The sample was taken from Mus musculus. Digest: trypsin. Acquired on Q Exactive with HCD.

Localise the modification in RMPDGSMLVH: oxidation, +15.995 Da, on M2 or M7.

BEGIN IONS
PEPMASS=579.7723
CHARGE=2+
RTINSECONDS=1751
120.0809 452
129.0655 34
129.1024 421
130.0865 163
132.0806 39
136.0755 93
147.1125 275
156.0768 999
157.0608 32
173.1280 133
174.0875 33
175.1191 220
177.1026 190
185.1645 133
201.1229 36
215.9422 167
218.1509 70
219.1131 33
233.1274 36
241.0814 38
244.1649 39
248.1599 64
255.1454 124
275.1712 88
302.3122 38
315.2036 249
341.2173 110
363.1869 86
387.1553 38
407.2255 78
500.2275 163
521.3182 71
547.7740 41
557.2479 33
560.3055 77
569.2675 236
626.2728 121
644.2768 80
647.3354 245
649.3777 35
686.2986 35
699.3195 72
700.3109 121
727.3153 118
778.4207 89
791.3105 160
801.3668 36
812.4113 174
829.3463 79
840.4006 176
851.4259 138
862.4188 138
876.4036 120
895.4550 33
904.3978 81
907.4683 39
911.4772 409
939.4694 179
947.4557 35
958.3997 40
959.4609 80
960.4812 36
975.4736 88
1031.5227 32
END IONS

ion(s): b4 at 500.2275, b5 at 557.2479 and b6 at 644.2768 | fits: M7 | does not fit: M2. M7 is the modified position, so the peptide reads RMPDGSM(ox)LVH.

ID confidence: 0.99
Fragment assignments: 156.0768 = y1; 255.1454 = y2; 500.2275 = b4; 557.2479 = b5; 644.2768 = b6; 791.3105 = b7; 904.3978 = b8; 626.2728 = b6-H2O; 727.3153 = b7-CH4SO; 387.1553 = b7-H2O 2+; 840.4006 = b8-CH4SO; 939.4694 = b9-CH4SO; 876.4036 = a8; 547.7740 = p-CH4SO 2+